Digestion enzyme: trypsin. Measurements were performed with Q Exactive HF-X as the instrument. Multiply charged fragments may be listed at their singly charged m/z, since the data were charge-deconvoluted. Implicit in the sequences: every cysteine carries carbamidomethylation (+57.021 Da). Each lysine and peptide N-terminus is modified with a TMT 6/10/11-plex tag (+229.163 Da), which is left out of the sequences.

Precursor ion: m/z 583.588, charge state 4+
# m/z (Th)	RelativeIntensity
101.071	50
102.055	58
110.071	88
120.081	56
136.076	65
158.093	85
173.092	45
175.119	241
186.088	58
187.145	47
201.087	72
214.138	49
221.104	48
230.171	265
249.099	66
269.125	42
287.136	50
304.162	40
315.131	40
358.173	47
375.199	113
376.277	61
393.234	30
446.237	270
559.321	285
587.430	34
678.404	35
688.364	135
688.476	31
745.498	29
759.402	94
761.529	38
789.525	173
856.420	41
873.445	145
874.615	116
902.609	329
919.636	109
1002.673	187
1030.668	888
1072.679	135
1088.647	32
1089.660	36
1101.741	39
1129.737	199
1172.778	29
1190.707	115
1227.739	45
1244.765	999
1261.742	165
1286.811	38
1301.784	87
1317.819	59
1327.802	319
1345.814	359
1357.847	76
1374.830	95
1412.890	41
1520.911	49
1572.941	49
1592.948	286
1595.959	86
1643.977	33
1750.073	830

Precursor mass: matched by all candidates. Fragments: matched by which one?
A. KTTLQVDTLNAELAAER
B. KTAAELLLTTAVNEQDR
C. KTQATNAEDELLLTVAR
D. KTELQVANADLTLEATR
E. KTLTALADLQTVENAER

Best fit: A
Matching b and y ions: 18 for A, 4 for B, 3 for C, 3 for D and 6 for E.

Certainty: 99%
Peak identities: y1 175.119 | y2 304.162 | y3 375.199 | y4 446.237 | y5 559.321 | y6 688.364 | y7 759.402 | y8 873.445 | b1 587.430 | b2 688.476 | b3 789.525 | b4 902.609 | b5 1030.668 | b6 1129.737 | b7 1244.765 | b8 1345.814 | b10 1572.941 | b11 1643.977 | y1-NH3 158.093 | y2-NH3 287.136 | y3-NH3 358.173 | y8-NH3 856.420 | b7-NH3 1227.739 | b8-H2O 1327.802 | a3 761.529 | a4 874.615 | a5 1002.673 | a6 1101.741 | a8 1317.819 | internal-AE-CO 173.092 | internal-NA 186.088 | internal-AE 201.087 | internal-NAE 315.131 | immonium Q 101.071 | immonium E 102.055 | cleaved tag 230.171